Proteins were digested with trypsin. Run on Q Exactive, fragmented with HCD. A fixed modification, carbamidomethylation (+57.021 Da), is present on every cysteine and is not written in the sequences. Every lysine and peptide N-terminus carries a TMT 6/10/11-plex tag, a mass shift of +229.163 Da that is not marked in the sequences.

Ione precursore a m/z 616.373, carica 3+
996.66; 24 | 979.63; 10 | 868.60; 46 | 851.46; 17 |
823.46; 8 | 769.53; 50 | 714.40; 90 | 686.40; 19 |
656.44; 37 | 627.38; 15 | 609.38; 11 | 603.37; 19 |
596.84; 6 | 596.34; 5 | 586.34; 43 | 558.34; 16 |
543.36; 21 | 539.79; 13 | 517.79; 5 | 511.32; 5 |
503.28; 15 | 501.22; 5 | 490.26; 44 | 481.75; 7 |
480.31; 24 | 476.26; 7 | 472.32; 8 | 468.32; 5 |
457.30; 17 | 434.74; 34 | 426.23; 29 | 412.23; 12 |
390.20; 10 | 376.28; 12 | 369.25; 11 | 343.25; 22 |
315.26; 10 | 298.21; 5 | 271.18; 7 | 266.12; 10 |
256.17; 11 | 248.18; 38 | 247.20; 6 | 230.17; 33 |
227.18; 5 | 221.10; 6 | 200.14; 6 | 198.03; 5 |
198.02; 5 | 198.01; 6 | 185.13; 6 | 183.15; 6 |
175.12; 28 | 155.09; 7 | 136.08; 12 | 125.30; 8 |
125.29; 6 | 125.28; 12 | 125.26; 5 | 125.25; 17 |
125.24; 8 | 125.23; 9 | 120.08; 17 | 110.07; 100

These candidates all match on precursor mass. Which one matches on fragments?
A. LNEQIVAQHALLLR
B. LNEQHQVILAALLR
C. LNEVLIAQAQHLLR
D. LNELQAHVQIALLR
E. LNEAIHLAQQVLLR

Candidate B. Ion matches (b and y): 5 for A, 16 for B, 4 for C, 5 for D and 4 for E.

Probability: 0.99
Identified fragments: [(175.12, "y1"), (472.32, "y4"), (543.36, "y5"), (656.44, "y6"), (769.53, "y7"), (868.60, "y8"), (996.66, "y9"), (343.25, "b1"), (457.30, "b2"), (586.34, "b3"), (714.40, "b4"), (851.46, "b5"), (426.23, "b5 2+"), (490.26, "b6 2+"), (539.79, "b7 2+"), (596.34, "b8 2+"), (271.18, "y2-NH3"), (979.63, "y9-NH3"), (481.75, "b6-NH3 2+"), (315.26, "a1"), (558.34, "a3"), (686.40, "a4"), (823.46, "a5"), (185.13, "internal-LA"), (227.18, "internal-IL"), (256.17, "internal-LAA"), (266.12, "internal-QH"), (298.21, "internal-ILA"), (369.25, "internal-ILAA"), (110.07, "imm H"), (230.17, "intact tag"), (596.84, "b8 2+ iso1")]